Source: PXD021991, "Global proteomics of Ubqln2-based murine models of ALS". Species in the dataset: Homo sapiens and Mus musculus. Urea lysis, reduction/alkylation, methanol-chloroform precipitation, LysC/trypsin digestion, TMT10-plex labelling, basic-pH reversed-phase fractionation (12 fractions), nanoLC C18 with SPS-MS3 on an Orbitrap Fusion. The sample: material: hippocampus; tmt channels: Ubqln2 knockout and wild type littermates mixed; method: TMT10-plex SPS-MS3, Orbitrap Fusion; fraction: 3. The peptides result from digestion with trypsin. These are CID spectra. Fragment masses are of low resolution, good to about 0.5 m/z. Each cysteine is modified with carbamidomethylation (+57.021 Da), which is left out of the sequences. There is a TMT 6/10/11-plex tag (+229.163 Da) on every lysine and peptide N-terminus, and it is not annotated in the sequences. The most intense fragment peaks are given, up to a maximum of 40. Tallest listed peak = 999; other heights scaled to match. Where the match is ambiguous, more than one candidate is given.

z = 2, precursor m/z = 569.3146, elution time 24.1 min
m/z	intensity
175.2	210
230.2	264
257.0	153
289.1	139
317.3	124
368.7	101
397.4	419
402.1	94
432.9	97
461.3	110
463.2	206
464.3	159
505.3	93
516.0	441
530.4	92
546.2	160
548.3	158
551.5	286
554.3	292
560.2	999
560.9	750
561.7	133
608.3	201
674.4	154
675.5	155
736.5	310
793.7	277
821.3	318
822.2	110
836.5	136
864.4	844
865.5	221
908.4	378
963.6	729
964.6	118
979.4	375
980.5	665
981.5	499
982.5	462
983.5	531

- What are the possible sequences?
  SGSFQGAVR [very high]

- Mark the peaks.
  y1 at 175.2 | a1 at 289.1 | b1 at 317.3 | b3 at 461.3 | y5 at 530.4 | precursor-H2O++ at 560.2 | b4 at 608.3 | b5 at 736.5 | y8 at 821.3 | y8 iso1 at 822.2 | a7 at 836.5 | b7 at 864.4 | b7 iso1 at 865.5 | b8 at 963.6 | b8 iso1 at 964.6

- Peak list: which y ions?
  y1, y5 and y8.

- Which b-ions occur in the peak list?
  b1, b3, b4, b5, b7 and b8.

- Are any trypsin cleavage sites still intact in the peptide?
  No missed sites.

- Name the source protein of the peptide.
  Calcium-transporting ATPase (Atp2b3, A2ALL9, Mus musculus), residues 1124 to 1132.